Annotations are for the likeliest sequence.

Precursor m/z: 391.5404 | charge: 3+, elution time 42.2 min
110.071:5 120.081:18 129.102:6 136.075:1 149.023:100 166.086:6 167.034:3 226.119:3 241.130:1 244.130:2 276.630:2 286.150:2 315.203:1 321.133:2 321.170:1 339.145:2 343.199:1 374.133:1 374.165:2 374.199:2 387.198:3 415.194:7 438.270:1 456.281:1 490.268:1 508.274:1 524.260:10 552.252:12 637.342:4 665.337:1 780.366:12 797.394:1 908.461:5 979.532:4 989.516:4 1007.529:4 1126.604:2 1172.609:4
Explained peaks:
166.086  y1 +F
508.274  y4 +DKV
286.150  b2 +RE
415.194  b3 +E
552.252  b4 +H
276.630  b4^2
665.337  b5 +I
780.366  b6 +D
908.461  b7 +K
1007.529  b8 +V
490.268  y4-18
989.516  b8-18
387.198  a3
524.260  a4
637.342  a5
979.532  a8
1172.609  p
343.199  internal DKV
456.281  internal IDKV
110.071  imm H
120.081  imm F
Matches: {"REEHIDKVF": "secure, 99%"}
Mods: none
Precursor mass error: +0.7 ppm
Intensity explained: 45%
Bond coverage: 7 of 8
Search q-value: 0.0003

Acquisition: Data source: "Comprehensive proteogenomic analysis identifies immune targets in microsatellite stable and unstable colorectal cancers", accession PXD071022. This sample is of Homo sapiens origin. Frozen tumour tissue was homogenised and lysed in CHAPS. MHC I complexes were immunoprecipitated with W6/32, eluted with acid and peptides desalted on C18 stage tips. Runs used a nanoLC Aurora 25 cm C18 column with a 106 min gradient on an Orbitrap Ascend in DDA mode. The sample: material: primary tumor tissue (large intestine); clinical group: colorectal adenocarcinoma; extract: HLA class I peptides (W6/32 immunoprecipitation). Take into account that no protease digestion was applied to these peptides. The instrument used was Orbitrap Ascend.